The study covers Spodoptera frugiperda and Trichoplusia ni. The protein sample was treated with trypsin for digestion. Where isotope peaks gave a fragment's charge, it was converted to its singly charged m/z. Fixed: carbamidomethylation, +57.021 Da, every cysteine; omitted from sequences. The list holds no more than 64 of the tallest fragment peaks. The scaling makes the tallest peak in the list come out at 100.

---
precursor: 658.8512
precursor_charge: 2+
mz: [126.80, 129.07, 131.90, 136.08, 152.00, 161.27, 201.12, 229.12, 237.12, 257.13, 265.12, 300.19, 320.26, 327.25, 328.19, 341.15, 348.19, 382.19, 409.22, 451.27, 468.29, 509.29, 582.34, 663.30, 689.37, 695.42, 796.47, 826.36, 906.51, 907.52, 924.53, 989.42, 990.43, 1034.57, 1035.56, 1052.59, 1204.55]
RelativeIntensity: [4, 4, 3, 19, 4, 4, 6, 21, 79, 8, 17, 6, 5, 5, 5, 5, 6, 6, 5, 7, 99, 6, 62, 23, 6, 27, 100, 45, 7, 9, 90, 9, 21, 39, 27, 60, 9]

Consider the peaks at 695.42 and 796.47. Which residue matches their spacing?
The residue matching the gap of 101.05 is threonine (T), residue mass 101.05.

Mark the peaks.
y7 = 796.47; y4 = 468.29; y8 = 924.53; a2 = 237.12; y5 = 582.34; y9 = 1052.59; y9-H2O = 1034.57; y6 = 695.42; y9-NH3 = 1035.56; immonium Y = 136.08; b2 = 265.12; QQ internal = 257.13; y4-NH3 = 451.27; y8-H2O = 906.51

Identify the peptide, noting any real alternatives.
TYQQTINPPVR
Probability correct: 99%